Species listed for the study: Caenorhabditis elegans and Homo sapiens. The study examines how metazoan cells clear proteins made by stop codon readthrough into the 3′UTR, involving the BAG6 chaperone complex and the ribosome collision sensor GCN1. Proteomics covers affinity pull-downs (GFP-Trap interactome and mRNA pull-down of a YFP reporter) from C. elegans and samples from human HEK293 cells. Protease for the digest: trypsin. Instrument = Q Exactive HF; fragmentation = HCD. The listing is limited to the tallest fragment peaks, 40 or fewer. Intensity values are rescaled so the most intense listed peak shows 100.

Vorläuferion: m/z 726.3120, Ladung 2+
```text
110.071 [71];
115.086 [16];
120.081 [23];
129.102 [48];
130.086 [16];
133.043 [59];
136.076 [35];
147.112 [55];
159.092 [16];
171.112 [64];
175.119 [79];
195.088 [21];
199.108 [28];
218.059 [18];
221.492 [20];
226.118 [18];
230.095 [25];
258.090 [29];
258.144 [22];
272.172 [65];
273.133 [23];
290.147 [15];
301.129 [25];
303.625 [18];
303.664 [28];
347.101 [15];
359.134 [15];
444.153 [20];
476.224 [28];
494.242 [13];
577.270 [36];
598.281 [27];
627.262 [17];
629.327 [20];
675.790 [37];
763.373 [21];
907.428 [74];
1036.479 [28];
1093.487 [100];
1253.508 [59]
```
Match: TPC[Carbamidomethyl]GEGSK[Carboxymethyl]TWDR
Probability: 75%
Alternatives: none
Measured neutral mass: 1450.609 Da
Peak annotations: 133.043 = immonium C(cam), 159.092 = immonium W, 171.112 = a2, 175.119 = y1, 199.108 = b2, 218.059 = internal-C[Carbamidomethyl]G, 230.095 = internal-PC[Carbamidomethyl]-CO, 258.090 = internal-PC[Carbamidomethyl], 290.147 = y2, 347.101 = internal-C[Carbamidomethyl]GE, 359.134 = b3, 444.153 = internal-PC[Carbamidomethyl]GE, 476.224 = y3, 577.270 = y4, 627.262 = y10++, 675.790 = y11++, 763.373 = y5, 907.428 = y7, 1036.479 = y8, 1093.487 = y9, 1253.508 = y10